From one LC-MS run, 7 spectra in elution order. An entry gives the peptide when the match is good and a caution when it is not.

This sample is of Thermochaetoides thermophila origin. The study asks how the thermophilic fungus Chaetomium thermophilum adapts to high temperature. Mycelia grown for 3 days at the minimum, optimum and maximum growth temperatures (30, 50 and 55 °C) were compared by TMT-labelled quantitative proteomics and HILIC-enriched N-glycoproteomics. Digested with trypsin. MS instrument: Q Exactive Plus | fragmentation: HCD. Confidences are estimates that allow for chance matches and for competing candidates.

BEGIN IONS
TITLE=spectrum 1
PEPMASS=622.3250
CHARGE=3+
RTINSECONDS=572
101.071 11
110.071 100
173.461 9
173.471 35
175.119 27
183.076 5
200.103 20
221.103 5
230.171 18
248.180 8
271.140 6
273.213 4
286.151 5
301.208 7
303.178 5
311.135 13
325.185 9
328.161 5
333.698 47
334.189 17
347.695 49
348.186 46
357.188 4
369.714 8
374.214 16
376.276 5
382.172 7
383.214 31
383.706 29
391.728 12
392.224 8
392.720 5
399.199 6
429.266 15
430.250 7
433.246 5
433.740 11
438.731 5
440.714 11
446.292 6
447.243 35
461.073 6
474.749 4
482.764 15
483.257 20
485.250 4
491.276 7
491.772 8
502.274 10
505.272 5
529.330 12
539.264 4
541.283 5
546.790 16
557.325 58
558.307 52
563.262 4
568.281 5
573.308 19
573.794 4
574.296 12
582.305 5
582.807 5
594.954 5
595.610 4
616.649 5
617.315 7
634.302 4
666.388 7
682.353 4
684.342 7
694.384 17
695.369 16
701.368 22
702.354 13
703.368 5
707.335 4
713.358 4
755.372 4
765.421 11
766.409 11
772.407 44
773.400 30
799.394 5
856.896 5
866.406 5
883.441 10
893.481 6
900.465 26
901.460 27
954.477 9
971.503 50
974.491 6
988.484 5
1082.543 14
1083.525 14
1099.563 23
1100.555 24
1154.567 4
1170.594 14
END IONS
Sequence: [TMT6plex]-AQQHAQAQAQAQAQR as its M+1 isotope
Match confidence: probable, 90%
Alternative assignments: nothing close
Modified residues: a TMT 6/10/11-plex tag on the N-terminus
Chemical formula: C73[13C]4H127N28[15N]O25
Matched intensity: 57%
Annotated peaks:
101.071 → immonium Q
110.071 → immonium H
175.119 → y_1
200.103 → int AQ
230.171 → intact tag
271.140 → int AQA
273.213 → a_1
286.151 → y_2-NH3
301.208 → b_1
303.178 → y_2
328.161 → int QAQ
347.695 → b_4^2
357.188 → y_3-NH3
374.214 → y_3
383.214 → b_5^2
399.199 → int AQAQ
429.266 → b_2
438.731 → b_6-NH3^2
447.243 → b_6^2
482.764 → b_7^2
485.250 → y_4-NH3
502.274 → y_4
529.330 → a_3
546.790 → b_8^2
557.325 → b_3
573.308 → y_5
573.794 → b_9-NH3^2
574.296 → b_9-NH3^2 M+1
582.305 → b_9^2
582.807 → b_9^2 M+1
666.388 → a_4
684.342 → y_6-NH3
694.384 → b_4
701.368 → y_6
765.421 → b_5
772.407 → y_7
883.441 → y_8-NH3
893.481 → b_6
900.465 → y_8
901.460 → y_8 M+1
954.477 → y_9-NH3
971.503 → y_9
1082.543 → y_10-NH3
1099.563 → y_10
1170.594 → y_11

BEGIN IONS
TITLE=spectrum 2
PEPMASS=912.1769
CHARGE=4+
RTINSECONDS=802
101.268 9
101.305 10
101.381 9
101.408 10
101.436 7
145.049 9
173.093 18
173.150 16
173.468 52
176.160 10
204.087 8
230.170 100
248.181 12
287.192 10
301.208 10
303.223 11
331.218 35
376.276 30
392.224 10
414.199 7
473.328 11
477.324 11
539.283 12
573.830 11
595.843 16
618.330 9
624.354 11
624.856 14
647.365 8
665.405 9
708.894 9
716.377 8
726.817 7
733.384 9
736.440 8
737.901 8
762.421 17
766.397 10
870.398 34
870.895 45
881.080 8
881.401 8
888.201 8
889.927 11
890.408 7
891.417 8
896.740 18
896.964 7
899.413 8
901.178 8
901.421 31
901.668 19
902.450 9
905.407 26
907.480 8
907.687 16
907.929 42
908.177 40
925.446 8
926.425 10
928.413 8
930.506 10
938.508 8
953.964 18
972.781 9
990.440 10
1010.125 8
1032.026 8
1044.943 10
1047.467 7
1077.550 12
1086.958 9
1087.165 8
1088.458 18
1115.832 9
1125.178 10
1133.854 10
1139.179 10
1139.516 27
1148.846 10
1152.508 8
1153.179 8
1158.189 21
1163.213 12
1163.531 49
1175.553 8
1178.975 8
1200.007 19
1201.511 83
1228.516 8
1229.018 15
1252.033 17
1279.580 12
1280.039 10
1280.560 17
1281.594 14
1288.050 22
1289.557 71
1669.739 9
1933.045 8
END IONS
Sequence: [TMT6plex]-ASTENK[TMT6plex]TPE[Carbamidomethyl]SAC[Carbamidomethyl]DC[Carbamidomethyl]GSRPANAC[Carbamidomethyl]TC[Carbamidomethyl]EK[TMT6plex]
Match confidence: unlikely, 15%
Alternative assignments: [TMT6plex]-ASTE[Carbamidomethyl]NK[TMT6plex]TPESAC[Carbamidomethyl]DC[Carbamidomethyl]GSRPANAC[Carbamidomethyl]TC[Carbamidomethyl]EK[TMT6plex] - unlikely, 15%; [TMT6plex]-ASTENK[TMT6plex]TPESAC[Carbamidomethyl]D[Carbamidomethyl]C[Carbamidomethyl]GSRPANAC[Carbamidomethyl]TC[Carbamidomethyl]EK[TMT6plex] - unlikely, 5%; something unlisted - likely, 65%
Annotated peaks (top candidate):
230.170 → intact tag
301.208 → b_1
376.276 → y_1
595.843 → b_7^2
618.330 → b_4
766.397 → y_4
870.398 → y_13^2
870.895 → y_13^2 M+1
907.929 → precursor-NH3^4
908.177 → precursor-NH3^4 M+1
926.425 → y_5
953.964 → b_13^2
1010.125 → y_22^3
1086.958 → y_17^2
1115.832 → y_25^3
1175.553 → b_17-NH3^2
1228.516 → y_19^2
1229.018 → y_19^2 M+1

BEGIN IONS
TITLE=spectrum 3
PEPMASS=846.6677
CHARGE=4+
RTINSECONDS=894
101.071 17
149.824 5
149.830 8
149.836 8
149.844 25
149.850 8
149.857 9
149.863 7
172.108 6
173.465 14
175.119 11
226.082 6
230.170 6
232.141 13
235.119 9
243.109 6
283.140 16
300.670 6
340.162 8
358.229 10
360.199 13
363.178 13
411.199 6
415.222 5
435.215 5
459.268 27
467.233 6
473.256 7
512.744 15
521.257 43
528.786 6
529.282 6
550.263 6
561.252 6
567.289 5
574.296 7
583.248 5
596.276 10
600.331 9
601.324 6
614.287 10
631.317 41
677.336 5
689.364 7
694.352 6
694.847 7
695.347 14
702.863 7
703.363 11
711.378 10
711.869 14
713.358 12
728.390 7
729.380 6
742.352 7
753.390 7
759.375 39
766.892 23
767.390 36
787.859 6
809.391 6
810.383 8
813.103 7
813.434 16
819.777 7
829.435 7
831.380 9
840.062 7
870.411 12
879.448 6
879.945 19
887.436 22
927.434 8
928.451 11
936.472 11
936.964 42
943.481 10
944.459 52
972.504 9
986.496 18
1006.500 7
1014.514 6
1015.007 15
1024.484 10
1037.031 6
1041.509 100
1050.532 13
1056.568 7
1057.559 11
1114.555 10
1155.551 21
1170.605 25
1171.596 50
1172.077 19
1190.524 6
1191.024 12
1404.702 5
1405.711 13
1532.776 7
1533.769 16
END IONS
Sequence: [TMT6plex]-QNQQTNLN[Deamidated]PHQPQNVGAQ[Deamidated]NPGQQGDVQGR
Match confidence: unlikely, 25%
Alternative assignments: [TMT6plex]-QNQQTNLNPHQPQN[Deamidated]VGAQ[Deamidated]NPGQQGDVQGR - unlikely, 25%; [TMT6plex]-QNQQTNLN[Deamidated]PHQPQNVGAQN[Deamidated]PGQQGDVQGR - unlikely, 15%; [TMT6plex]-QNQQTNLNPHQPQN[Deamidated]VGAQN[Deamidated]PGQQGDVQGR - unlikely, 15%; something unlisted - unlikely, 20%
Annotated peaks (top candidate):
101.071 → immonium Q
175.119 → y_1
230.170 → intact tag
232.141 → y_2
235.119 → int PH
243.109 → int NQ
283.140 → int PGQ
340.162 → int PQN
358.229 → b_1
360.199 → y_3
363.178 → int PHQ
411.199 → int PGQQ
435.215 → y_8-H2O^2
459.268 → y_4
512.744 → y_10-NH3^2
521.257 → y_10^2
567.289 → int PQNVGA
574.296 → y_5
583.248 → int PGQQGD
600.331 → b_3
614.287 → y_6-NH3
631.317 → y_6
694.352 → b_10-H2O^2
694.847 → b_10-NH3^2
703.363 → b_10^2
728.390 → b_4
742.352 → y_7-NH3
759.375 → y_7
767.390 → b_11^2
829.435 → b_5
870.411 → y_8-NH3
879.945 → b_13^2
887.436 → y_8
927.434 → y_9-NH3
928.451 → b_14-NH3^2
936.964 → b_14^2
943.481 → b_6
944.459 → y_9
986.496 → b_15^2
1006.500 → b_16-NH3^2
1015.007 → b_16^2
1024.484 → y_10-NH3
1041.509 → y_10
1050.532 → b_17^2
1056.568 → b_7
1155.551 → y_11
1171.596 → b_8
1172.077 → b_19^2
1405.711 → b_10
1533.769 → b_11

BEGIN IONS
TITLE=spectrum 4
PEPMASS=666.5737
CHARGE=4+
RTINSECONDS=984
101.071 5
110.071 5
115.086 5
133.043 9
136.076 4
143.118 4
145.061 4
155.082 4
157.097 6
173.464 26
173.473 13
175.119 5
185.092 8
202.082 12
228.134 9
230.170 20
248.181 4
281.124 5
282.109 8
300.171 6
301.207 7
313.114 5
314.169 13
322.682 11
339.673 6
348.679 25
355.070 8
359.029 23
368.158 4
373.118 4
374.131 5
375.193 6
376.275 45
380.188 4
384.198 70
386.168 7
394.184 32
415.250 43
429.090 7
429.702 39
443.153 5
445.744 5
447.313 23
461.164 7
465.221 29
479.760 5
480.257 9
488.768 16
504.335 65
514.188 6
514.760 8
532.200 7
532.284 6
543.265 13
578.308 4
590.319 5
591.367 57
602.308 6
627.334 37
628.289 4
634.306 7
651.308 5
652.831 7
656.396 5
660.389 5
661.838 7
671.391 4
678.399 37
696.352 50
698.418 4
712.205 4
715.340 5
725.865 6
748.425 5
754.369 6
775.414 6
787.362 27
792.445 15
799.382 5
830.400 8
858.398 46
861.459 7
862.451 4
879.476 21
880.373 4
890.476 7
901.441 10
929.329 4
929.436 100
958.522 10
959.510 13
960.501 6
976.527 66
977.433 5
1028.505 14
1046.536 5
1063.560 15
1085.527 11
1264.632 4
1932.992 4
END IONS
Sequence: [TMT6plex]-ANPDC[Carbamidomethyl]AAVGAAN[Deamidated]GSNSPSNSSGAK[TMT6plex]
Match confidence: likely, 80%
Alternative assignments: [TMT6plex]-ANPDC[Carbamidomethyl]AAVGAANGSN[Deamidated]SPSNSSGAK[TMT6plex] - unlikely, 5%; something unlisted - unlikely, 15%
Annotated peaks (top candidate):
133.043 → immonium C(cam)
145.061 → int GS
157.097 → int VG
185.092 → int SP
202.082 → int SN
228.134 → int AVG
230.170 → intact tag
301.207 → b_1
373.118 → int PDC[Carbamidomethyl]
374.131 → int N[Deamidated]GSN
376.275 → y_1
386.168 → int SNSP
415.250 → b_2
447.313 → y_2
479.760 → y_8-H2O^2
480.257 → y_8-NH3^2
488.768 → y_8^2
504.335 → y_3
532.284 → y_9^2
591.367 → y_4
627.334 → b_4
660.389 → y_5-H2O
678.399 → y_5
754.369 → y_14^2
775.414 → y_6-NH3
787.362 → b_5
792.445 → y_6
830.400 → a_6
858.398 → b_6
861.459 → y_7-H2O
862.451 → y_7-NH3
879.476 → y_7
901.441 → a_7
929.436 → b_7
958.522 → y_8-H2O
959.510 → y_8-NH3
976.527 → y_8
1028.505 → b_8
1046.536 → y_9-NH3
1063.560 → y_9
1085.527 → b_9
1264.632 → y_11

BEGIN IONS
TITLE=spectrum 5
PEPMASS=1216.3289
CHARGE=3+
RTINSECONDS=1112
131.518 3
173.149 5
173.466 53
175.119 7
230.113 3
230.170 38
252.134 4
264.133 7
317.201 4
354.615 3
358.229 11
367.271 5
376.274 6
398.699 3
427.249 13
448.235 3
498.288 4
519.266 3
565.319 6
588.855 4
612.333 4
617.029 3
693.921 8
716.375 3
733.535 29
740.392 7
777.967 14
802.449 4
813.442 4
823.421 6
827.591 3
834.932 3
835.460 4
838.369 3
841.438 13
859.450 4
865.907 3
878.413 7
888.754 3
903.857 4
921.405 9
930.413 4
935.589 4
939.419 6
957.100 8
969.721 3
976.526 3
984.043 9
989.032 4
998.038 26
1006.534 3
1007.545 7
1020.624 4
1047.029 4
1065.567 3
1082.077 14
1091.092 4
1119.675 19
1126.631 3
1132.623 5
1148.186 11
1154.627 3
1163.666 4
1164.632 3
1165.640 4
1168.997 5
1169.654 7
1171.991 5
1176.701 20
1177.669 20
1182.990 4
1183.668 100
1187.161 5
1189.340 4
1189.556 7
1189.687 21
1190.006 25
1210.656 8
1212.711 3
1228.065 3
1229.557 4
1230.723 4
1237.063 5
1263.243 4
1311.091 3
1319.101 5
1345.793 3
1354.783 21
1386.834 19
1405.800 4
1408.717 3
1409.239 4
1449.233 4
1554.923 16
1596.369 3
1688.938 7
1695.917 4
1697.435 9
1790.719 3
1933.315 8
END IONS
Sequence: [TMT6plex]-QS[Phospho]ANQTPSTQGPTQK[TMT6plex]PAPIGPSSDK[TMT6plex]K[TMT6plex]
Match confidence: confident, 98%
Alternative assignments: nothing close
Modified residues: a TMT 6/10/11-plex tag on the N-terminus, phosphorylation on S2, a TMT 6/10/11-plex tag on K15, a TMT 6/10/11-plex tag on K25 and a TMT 6/10/11-plex tag on K26
Chemical formula: C143[13C]16H265N38[15N]4O52P
Matched intensity: 52%
Annotated peaks:
230.113 → int QT
230.170 → intact tag
358.229 → b_1
367.271 → y_2^2
376.274 → y_1
427.249 → b_2-H3PO4
498.288 → b_3-H3PO4
588.855 → y_7^2
612.333 → b_4-H3PO4
693.921 → y_9^2
733.535 → y_2
740.392 → b_5-H3PO4
777.967 → y_11^2
838.369 → b_5
841.438 → b_6-H3PO4
921.405 → b_6-H2O
935.589 → y_4
939.419 → b_6
998.038 → b_15-H3PO4^2
1020.624 → y_13^2
1047.029 → b_15^2
1082.077 → b_17-H3PO4^2
1119.675 → y_6
1148.186 → y_16^2
1176.701 → y_7
1183.668 → precursor-H3PO4^3
1187.161 → b_19-H3PO4^2
1210.656 → precursor-NH3^3
1354.783 → y_20^2
1386.834 → y_9
1554.923 → y_11

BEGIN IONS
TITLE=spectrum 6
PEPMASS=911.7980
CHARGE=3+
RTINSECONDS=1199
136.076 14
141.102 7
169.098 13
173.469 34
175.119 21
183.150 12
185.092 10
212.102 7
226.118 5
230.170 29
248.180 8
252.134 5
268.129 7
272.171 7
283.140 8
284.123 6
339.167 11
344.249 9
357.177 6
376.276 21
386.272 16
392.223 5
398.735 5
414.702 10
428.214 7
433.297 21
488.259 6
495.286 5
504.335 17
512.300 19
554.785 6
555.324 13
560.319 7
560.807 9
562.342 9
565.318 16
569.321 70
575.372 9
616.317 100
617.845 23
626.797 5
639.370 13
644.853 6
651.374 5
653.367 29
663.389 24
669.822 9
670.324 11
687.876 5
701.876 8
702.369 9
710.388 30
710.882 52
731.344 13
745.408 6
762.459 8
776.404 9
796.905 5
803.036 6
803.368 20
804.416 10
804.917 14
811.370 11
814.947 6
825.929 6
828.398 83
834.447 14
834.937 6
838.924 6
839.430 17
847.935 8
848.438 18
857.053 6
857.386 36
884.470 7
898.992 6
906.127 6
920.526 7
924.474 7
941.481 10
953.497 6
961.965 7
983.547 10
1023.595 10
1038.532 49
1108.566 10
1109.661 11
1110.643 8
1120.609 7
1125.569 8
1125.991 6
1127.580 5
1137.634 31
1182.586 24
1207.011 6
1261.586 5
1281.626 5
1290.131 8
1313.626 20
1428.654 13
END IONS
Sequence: [TMT6plex]-RPGQQLNNPAN[Deamidated]MGSPLPDGAGQQR
Match confidence: confident, 98%
Alternative assignments: nothing close
Modified residues: a TMT 6/10/11-plex tag on the N-terminus and deamidation on N11
Chemical formula: C110[13C]4H186N37[15N]O38S
Matched intensity: 56%
Annotated peaks:
141.102 → int PA-CO
169.098 → int PA
175.119 → y_1
185.092 → int SP
212.102 → int NP
230.170 → intact tag
283.140 → int PGQ
284.123 → int PAN[Deamidated]
386.272 → b_1
398.735 → b_5^2
414.702 → y_8^2
488.259 → y_4
512.300 → b_7^2
560.319 → b_8-H2O^2
560.807 → b_8-NH3^2
569.321 → b_8^2
616.317 → y_6
617.845 → b_9^2
644.853 → b_10-NH3^2
651.374 → b_4-NH3
653.367 → b_10^2
701.876 → b_11-H2O^2
702.369 → b_11-NH3^2
710.882 → b_11^2
731.344 → y_7
776.404 → b_12^2
804.917 → b_13^2
811.370 → y_8-NH3
828.398 → y_8
906.127 → precursor-NH3^3
941.481 → y_9
953.497 → b_16^2
1023.595 → b_7
1038.532 → y_10
1120.609 → b_8-NH3
1125.569 → y_11
1137.634 → b_8
1182.586 → y_12
1313.626 → y_13
1428.654 → y_14

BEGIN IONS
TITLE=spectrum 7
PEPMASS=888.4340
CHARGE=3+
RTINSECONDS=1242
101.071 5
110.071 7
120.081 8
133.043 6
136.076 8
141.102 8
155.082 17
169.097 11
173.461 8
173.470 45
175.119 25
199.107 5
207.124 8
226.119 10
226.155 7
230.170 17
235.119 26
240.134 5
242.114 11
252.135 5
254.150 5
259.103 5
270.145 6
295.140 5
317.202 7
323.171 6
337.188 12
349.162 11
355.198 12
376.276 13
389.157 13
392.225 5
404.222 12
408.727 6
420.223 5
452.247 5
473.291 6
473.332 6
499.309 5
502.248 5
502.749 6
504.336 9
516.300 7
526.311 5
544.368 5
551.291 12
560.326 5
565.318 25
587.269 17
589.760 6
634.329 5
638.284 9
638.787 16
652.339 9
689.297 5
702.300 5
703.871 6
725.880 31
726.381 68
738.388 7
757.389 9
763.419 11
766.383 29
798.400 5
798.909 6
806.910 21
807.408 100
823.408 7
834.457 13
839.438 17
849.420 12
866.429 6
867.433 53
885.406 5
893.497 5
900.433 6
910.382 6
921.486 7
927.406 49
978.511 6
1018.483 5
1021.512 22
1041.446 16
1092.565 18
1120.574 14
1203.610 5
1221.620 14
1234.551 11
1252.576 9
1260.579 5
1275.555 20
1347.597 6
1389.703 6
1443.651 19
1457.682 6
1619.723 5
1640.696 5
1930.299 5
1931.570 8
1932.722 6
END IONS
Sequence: [TMT6plex]-SFTEILGDEPVDEPGSPSEGRGR as its M+3 isotope
Match confidence: possible, 60%
Alternative assignments: something unlisted - possible, 40%
Annotated peaks:
120.081 → immonium F
175.119 → y_1
230.170 → intact tag
317.202 → b_1
565.318 → b_3
1203.610 → b_9-H2O
1221.620 → b_9